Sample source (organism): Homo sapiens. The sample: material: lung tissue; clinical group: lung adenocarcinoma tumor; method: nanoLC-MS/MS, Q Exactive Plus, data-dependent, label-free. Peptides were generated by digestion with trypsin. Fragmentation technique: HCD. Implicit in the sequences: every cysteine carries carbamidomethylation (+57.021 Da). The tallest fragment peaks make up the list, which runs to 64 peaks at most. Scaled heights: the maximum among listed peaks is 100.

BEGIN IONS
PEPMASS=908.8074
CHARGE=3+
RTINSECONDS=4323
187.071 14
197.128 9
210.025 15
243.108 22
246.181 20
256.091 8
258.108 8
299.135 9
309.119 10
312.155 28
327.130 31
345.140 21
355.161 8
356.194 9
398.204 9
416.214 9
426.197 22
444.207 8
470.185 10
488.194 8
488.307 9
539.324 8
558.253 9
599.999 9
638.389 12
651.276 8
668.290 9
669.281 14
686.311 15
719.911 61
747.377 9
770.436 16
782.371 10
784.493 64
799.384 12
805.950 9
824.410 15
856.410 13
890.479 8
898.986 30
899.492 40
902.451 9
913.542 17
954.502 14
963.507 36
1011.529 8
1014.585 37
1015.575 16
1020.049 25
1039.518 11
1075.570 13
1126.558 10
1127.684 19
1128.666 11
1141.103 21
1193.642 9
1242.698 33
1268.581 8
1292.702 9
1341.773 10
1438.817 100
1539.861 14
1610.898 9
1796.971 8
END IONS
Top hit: ADGTVNQIEGEATPVN(+0.98)LTEPAKLEVK, 99%
Precursor error: +5.1 ppm
Bond coverage: 17 of 25
Protein: Apolipoprotein D (APOD, P05090)
Measured neutral mass: 2723.400 Da
Order taken from the database: A1-D2, G3-T4, G10-E11, N16-L17, P20-K22, L23-E24, V25-K26
Interpreted peaks: 246.181: y2; 488.307: y4; 784.493: y7; 913.542: y8; 1014.585: y9; 1242.698: y11; 1341.773: y12; 1438.817: y13; 719.911: y13^2; 1539.861: y14; 770.436: y14^2; 1610.898: y15; 805.950: y15^2; 1796.971: y17; 898.986: y17^2; 963.507: y18^2; 1020.049: y19^2; 1141.103: y21^2; 187.071: b2; 345.140: b4; 444.207: b5; 558.253: b6; 686.311: b7; 890.479: y17-NH3^2; 954.502: y18-H2O^2; 1011.529: y19-NH3^2; 1075.570: y20-NH3^2; 327.130: b4-H2O; 426.197: b5-H2O; 669.281: b7-NH3; 782.371: b8-NH3; 1268.581: b13-H2O; 416.214: a5; 197.128: int. PV; 243.108: int. NQ; 258.108: int. GEA; 312.155: int. PVN(+0.98); 356.194: int. NQI; 638.389: int. PAKLEV; 899.492: y17^2 isotope